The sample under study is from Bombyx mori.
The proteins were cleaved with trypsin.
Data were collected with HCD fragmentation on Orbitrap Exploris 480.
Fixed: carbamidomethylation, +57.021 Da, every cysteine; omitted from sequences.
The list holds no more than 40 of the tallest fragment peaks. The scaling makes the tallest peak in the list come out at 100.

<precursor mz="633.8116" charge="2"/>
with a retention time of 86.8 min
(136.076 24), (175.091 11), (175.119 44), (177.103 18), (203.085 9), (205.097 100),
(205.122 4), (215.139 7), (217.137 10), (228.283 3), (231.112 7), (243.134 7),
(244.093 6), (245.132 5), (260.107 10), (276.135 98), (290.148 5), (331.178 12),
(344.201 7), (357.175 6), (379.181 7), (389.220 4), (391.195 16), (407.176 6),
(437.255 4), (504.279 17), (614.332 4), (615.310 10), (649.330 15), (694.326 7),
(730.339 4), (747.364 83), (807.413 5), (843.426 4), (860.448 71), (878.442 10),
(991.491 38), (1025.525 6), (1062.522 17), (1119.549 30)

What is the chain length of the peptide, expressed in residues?
Residues: 11.

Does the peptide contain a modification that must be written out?
Modifications to report: none.

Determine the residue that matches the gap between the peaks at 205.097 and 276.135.
The gap comes to 71.038. The residue that fits is alanine (A), residue mass 71.037.

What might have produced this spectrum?
FGAMLDQLTDR
Posterior probability: 0.99

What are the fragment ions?
175.119,y1 +R
290.148,y2 +D
391.195,y3 +T
504.279,y4 +L
747.364,y6 +DQ
860.448,y7 +L
991.491,y8 +M
1062.522,y9 +A
1119.549,y10 +G
205.097,b2 +FG
276.135,b3 +A
407.176,b4 +M
614.332,y5-H2O
615.310,y5-NH3
730.339,y6-NH3
843.426,y7-NH3
177.103,a2
379.181,a4
175.091,int(AM-CO)
203.085,int(AM)
215.139,int(LT)
217.137,int(ML-CO)
244.093,int(DQ)
245.132,int(ML)
260.107,int(GAM)
357.175,int(LDQ)

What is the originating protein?
CDP-diacylglycerol--inositol 3-phosphatidyltransferase (A0A8R2QYG4), residues 65 to 75.

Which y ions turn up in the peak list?
y1, y2, y3, y4, y6, y7, y8, y9 and y10.

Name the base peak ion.
Assignment for m/z 205.097: b2, i.e. the first 2 residues (FG), charge 1+.